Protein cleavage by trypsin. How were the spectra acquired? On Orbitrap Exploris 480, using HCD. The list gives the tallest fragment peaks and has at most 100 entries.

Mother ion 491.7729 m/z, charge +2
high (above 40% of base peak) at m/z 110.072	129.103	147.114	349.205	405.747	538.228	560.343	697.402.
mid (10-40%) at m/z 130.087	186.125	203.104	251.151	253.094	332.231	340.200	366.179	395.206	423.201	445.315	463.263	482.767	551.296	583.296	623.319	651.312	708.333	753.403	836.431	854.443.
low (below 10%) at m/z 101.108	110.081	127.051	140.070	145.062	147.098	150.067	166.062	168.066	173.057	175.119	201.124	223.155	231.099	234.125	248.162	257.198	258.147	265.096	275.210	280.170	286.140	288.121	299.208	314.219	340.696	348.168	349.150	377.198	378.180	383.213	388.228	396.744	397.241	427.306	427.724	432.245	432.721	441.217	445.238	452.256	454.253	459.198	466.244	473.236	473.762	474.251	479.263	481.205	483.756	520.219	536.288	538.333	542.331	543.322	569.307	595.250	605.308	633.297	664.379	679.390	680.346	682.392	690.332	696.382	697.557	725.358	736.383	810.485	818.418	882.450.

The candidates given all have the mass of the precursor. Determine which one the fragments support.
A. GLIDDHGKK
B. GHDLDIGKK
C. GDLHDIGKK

C, namely GDLHDIGKK. Match counts for b and y ions: 7 for A, 11 for B and 17 for C.

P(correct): 99%
Peak assignments:
imm. K 101.108
imm. H 110.072
y1-H2O 129.103
y1-NH3 130.087
a2 145.062
y1 147.114
b2 173.057
int GK 186.125
int LH-CO 223.155
int LH 251.151
int HD 253.094
y2-H2O 257.198
a3 258.147
y2 275.210
b3 286.140
int IGK 299.208
y3-H2O 314.219
y3 332.231
y6-H2O^2+ 340.200
y6^2+ 349.205
int DLH 366.179
a4 395.206
y7-H2O^2+ 396.744
y7^2+ 405.747
b4 423.201
y4-H2O 427.306
y4 445.315
y8-H2O^2+ 454.253
y8^2+ 463.263
int LHDI 479.263
int DLHD 481.205
parent-H2O^2+ 482.767
b5-H2O 520.219
b5 538.228
y5-H2O 542.331
y5 560.343
a6 623.319
b6-H2O 633.297
b6 651.312
y6-H2O 679.390
y6 697.402
b7 708.333
y7 810.485
b8-H2O 818.418
b8 836.431